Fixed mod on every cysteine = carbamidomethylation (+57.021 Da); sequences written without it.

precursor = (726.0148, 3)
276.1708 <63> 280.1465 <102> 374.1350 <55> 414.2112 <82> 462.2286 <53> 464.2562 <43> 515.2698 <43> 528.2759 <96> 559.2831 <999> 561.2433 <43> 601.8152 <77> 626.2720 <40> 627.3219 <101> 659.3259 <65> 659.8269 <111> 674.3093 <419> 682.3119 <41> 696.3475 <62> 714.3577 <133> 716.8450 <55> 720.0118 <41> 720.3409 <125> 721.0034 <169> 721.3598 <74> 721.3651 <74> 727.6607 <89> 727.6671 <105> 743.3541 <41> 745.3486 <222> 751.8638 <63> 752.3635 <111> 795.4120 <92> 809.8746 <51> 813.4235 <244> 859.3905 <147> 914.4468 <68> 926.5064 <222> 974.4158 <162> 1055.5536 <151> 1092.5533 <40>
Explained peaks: y2 276.1708; y5^2 280.1465; b3 414.2112; y4 462.2286; b9^2 528.2759; y5 559.2831; y10^2 561.2433; b10^2 601.8152; b5 627.3219; b11^2 659.3259; y6 674.3093; y12^2 682.3119; b6-H2O 696.3475; b6 714.3577; precursor-H2O^3 720.0118; precursor-NH3^3 720.3409; b13-NH3^2 743.3541; y7 745.3486; b13^2 751.8638; b13^2 M+1 752.3635; b7-H2O 795.4120; b7 813.4235; y8 859.3905; b8 926.5064; y9 974.4158; b9 1055.5536
Proposed sequence: IYHNVSVLEFDNADPGETR, confident, 99%
Modifications: none
Calculated monoisotopic mass: 2175.0233 Da
Mass error: -0.3 ppm
Share of listed intensity explained: 80%
Bonds covered: 13 of 18
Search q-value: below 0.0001

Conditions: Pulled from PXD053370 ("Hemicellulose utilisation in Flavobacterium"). The sample was taken from Flavobacterium sp. F52. Conditions of this sample: strain: DSM2064 (UW101); material: whole cells; medium: minimal A medium with xyloglucan. The sample was digested using trypsin. The measurements were made on Orbitrap Fusion.